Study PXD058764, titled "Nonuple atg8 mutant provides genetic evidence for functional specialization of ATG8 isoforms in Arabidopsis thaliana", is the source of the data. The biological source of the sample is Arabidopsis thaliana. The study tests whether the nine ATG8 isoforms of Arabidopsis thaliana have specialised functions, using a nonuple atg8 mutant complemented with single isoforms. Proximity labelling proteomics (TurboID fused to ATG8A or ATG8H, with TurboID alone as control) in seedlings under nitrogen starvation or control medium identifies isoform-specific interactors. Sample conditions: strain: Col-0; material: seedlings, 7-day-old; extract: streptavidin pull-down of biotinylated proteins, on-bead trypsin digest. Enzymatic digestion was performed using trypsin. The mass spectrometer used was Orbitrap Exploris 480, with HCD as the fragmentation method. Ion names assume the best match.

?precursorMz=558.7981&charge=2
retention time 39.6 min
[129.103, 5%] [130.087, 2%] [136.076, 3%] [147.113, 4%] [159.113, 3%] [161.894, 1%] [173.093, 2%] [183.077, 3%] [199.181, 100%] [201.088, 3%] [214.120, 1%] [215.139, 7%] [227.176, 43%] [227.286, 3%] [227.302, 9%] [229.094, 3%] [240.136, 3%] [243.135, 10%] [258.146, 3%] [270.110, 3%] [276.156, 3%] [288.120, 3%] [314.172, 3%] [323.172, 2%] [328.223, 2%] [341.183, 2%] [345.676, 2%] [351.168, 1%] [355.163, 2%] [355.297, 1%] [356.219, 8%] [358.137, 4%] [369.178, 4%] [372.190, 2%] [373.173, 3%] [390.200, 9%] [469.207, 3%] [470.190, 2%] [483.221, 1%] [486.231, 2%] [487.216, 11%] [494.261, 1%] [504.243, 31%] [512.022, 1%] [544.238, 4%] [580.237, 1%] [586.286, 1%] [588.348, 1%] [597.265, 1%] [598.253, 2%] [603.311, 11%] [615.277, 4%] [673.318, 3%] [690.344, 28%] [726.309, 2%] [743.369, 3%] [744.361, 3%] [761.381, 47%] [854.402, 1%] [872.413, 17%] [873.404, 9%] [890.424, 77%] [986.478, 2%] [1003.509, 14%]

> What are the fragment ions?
[(129.10, "y1-H2O"), (130.09, "y1-NH3"), (147.11, "y1"), (173.09, "int(EA-CO)"), (183.08, "int(EA-H2O)"), (199.18, "a2"), (201.09, "int(EA)"), (214.12, "int(VN)"), (215.14, "int(LE-CO)"), (227.18, "b2"), (229.09, "int(NN)"), (243.14, "int(LE)"), (258.15, "y2-H2O"), (270.11, "int(EAS-H2O)"), (276.16, "y2"), (288.12, "int(EAS)"), (314.17, "int(LEA)"), (328.22, "a3"), (345.68, "y6++"), (356.22, "b3"), (358.14, "int(NNE)"), (372.19, "y3-H2O"), (373.17, "y3-NH3"), (390.20, "y3"), (486.23, "y4-H2O"), (487.22, "y4-NH3"), (504.24, "y4"), (586.29, "y5-NH3"), (603.31, "y5"), (673.32, "y6-NH3"), (690.34, "y6"), (743.37, "y7-H2O"), (744.36, "y7-NH3"), (761.38, "y7"), (872.41, "y8-H2O"), (873.40, "y8-NH3"), (890.42, "y8"), (986.48, "y9-NH3"), (1003.51, "y9")]

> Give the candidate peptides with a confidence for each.
LLEASVNNEK, probability 99%

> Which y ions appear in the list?
y1, y2, y3, y4, y5, y6, y7, y8 and y9.

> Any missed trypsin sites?
No.

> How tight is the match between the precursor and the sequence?
The calculated m/z is 558.7984, so the error is -0.5 ppm.

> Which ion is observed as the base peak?
m/z 199.181 is a2: the first 2 residues (LL), charge 1+, minus CO.